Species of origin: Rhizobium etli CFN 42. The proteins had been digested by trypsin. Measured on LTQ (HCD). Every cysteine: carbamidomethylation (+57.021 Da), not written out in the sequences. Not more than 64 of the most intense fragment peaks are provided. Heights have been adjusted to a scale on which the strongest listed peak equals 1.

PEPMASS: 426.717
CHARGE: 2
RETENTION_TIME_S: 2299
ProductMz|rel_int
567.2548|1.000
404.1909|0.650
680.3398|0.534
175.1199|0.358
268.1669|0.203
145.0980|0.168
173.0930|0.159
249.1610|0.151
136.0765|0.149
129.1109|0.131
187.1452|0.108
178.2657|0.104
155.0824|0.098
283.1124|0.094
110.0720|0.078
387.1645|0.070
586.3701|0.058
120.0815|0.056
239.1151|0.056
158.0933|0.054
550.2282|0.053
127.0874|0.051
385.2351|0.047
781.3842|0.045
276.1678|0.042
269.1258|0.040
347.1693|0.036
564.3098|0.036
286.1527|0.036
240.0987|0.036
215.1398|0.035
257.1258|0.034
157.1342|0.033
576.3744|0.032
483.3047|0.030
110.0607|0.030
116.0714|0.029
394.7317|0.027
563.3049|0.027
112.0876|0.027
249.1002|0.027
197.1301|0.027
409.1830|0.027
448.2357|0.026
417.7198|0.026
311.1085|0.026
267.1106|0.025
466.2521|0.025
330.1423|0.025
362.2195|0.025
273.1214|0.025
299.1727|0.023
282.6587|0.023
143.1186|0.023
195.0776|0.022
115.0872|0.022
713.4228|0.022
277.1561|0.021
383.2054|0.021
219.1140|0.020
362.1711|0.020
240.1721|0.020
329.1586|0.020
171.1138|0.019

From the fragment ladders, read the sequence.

The 2+ precursor at m/z 426.717 corresponds to a neutral mass of 851.419 Da.

Stepping through the y ions from the C-terminus, beginning from water plus a proton (19.018):
y1 175.1199: +156.1021 = R
y3 347.1693: +172.0494 = possibly D + G
y4 404.1909: +57.0216 = G
y5 567.2548: +163.0639 = Y
y6 680.3398: +113.0850 = L/I
y7 781.3842: +101.0444 = T
From the end of the y ladder to the whole peptide (MH+): 71.04 = A

That gives ATLYG<gap 172.0494>R; these steps do not settle the rest. Leu and Ile weigh the same, so both are written L.

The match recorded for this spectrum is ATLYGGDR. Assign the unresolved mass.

GD weighs 172.048, for the gap of 172.0494.
The whole peptide comes to 851.414 Da, against 851.419 measured.

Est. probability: 99%
Peak labels: 175.12 is y1 +R; 347.17 is y3 +GD; 404.19 is y4 +G; 567.25 is y5 +Y; 680.34 is y6 +L; 781.38 is y7 +T; 173.09 is b2 +AT; 158.09 is y1-NH3; 273.12 is y2-NH3; 329.16 is y3-H2O; 330.14 is y3-NH3; 387.16 is y4-NH3; 550.23 is y5-NH3; 155.08 is b2-H2O; 268.17 is b3-H2O; 145.10 is a2; 187.15 is internal-TL-CO; 197.13 is internal-TL-H2O; 215.14 is internal-TL; 249.16 is internal-LY-CO; 277.16 is internal-LY; 112.09 is imm R-NH3; 136.08 is imm Y